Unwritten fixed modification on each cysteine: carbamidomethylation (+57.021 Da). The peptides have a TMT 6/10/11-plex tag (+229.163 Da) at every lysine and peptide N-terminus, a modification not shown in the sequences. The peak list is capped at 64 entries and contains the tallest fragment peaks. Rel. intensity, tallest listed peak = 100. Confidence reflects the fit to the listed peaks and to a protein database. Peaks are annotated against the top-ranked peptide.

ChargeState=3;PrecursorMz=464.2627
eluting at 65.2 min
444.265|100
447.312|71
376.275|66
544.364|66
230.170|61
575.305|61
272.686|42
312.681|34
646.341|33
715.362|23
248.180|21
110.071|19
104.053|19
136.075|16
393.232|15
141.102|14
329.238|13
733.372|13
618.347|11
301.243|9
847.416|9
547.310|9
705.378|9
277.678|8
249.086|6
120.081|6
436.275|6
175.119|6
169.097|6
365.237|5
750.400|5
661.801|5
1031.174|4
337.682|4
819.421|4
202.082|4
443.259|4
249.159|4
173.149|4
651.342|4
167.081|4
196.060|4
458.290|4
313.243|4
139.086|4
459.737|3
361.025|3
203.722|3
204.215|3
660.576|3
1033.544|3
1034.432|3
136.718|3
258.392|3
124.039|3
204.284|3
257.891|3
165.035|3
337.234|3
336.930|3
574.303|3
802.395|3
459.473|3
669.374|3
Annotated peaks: 376.275 (y_1+ +K); 447.312 (y_2+ +A); 544.364 (y_3+ +P); 272.686 (y_3++); 329.238 (b_1+ +V); 444.265 (b_2+ +D); 575.305 (b_3+ +M); 646.341 (b_4+ +A); 733.372 (b_5+ +S); 847.416 (b_6+ +N); 715.362 (b_5-H2O+); 301.243 (a_1+); 547.310 (a_3+); 618.347 (a_4+); 705.378 (a_5+); 819.421 (a_6+); 141.102 (internal PA-CO); 169.097 (internal PA); 202.082 (internal SN); 104.053 (immonium M); 230.170 (cleaved tag)
Candidate sequences:
  VDMASNPAK, 99%
Molecular formula: C54[13C]8H105N13[15N]2O18S
Error: -2.1 ppm
Intensity explained: 71%
Bond coverage: 8 of 8
Protein: Tenascin (Tnc, Q80YX1)
Residues: 878-886
Precursor neutral mass: 1389.766 Da

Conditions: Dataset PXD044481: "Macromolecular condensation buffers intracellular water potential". The sample analysed here came from Mus musculus. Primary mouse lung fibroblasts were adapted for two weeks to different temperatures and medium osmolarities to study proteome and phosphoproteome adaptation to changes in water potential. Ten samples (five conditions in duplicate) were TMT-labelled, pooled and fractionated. Sample details: material: primary lung fibroblasts; tmt channels: control, hypoosmotic, hyperosmotic, low temperature, high temperature (duplicates) mixed in one run. Proteins were proteolysed with trypsin. Instrument = Q Exactive; fragmentation = HCD.